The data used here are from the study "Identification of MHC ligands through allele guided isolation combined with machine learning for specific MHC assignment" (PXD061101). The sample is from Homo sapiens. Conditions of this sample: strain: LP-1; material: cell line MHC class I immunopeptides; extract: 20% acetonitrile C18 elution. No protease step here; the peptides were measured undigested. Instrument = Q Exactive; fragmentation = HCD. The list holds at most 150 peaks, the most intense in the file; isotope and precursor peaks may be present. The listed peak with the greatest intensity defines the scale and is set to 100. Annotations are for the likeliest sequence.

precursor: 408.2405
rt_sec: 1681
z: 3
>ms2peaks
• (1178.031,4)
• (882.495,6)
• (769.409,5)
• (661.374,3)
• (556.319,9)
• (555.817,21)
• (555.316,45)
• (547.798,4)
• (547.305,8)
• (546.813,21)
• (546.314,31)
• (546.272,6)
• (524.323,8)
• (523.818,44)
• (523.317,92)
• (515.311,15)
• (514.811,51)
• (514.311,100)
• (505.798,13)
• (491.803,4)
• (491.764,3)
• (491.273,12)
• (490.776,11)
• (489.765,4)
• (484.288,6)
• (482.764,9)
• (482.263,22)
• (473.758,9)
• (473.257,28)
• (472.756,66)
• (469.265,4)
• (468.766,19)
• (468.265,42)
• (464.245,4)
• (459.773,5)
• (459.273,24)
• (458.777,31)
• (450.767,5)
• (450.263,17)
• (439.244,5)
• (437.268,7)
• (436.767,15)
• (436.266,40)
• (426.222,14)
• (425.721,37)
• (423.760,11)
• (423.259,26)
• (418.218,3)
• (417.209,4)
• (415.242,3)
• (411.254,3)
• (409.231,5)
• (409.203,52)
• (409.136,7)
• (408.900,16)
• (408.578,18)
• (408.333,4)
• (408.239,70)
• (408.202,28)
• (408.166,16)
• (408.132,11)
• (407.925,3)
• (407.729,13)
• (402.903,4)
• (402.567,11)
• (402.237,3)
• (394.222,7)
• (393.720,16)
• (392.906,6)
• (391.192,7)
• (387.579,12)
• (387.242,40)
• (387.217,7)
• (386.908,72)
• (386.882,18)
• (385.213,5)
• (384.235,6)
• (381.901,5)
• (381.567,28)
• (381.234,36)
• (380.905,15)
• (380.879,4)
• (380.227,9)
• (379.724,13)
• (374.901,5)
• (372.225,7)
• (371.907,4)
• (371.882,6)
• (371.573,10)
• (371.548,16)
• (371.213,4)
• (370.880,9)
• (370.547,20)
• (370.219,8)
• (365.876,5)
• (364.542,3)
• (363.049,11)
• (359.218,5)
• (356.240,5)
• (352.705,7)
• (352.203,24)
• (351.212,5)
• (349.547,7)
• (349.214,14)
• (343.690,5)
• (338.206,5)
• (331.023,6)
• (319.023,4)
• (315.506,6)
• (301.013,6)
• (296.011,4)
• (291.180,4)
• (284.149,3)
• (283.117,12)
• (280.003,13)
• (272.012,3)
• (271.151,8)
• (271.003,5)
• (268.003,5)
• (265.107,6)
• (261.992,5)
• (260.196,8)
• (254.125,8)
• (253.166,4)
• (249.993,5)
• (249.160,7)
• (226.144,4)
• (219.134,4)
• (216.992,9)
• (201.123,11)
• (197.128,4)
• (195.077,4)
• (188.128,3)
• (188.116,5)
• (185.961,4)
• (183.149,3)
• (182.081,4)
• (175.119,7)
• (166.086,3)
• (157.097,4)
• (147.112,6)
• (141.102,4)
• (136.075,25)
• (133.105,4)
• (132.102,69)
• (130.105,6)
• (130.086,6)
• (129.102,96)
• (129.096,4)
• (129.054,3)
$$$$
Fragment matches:
| m/z | ion |
|---|---|
| 132.10 | y1 +L |
| 260.20 | y2 +K |
| 271.15 | b2 +NR |
| 384.24 | b3 +I |
| 352.20 | b5++ +YR |
| 425.72 | b6++ +M(ox) |
| 482.26 | b7++ +I |
| 546.31 | b8++ +K |
| 254.13 | b2-NH3 |
| 343.69 | b5-NH3++ |
| 417.21 | b6-NH3++ |
| 356.24 | a3 |
| 386.91 | parent-CH4SO+++ |
| 402.24 | parent-H2O+++ |
| 402.57 | parent-NH3+++ |
| 408.24 | parent+++ |
| 136.08 | Y immonium |
| 133.11 | y1 isotope |
| 352.71 | b5++ isotope |
| 387.24 | parent-CH4SO+++ isotope |
| 387.58 | parent-CH4SO+++ 2nd isotope |
| 402.90 | parent-NH3+++ isotope |
| 408.58 | parent+++ isotope |
| 426.22 | b6++ isotope |
| 482.76 | b7++ isotope |
| 546.81 | b8++ isotope |
Best candidate: NRIYRM(ox)IKL
Chance of being right: 99%
Formula: C54H95N17O13S
Error: -1.6 ppm
Intensity explained: 25%
Cleavages seen: 6 of 8
Neutral mass: 1221.700 Da
Order not shown by the fragments: N1-R2, Y4-R5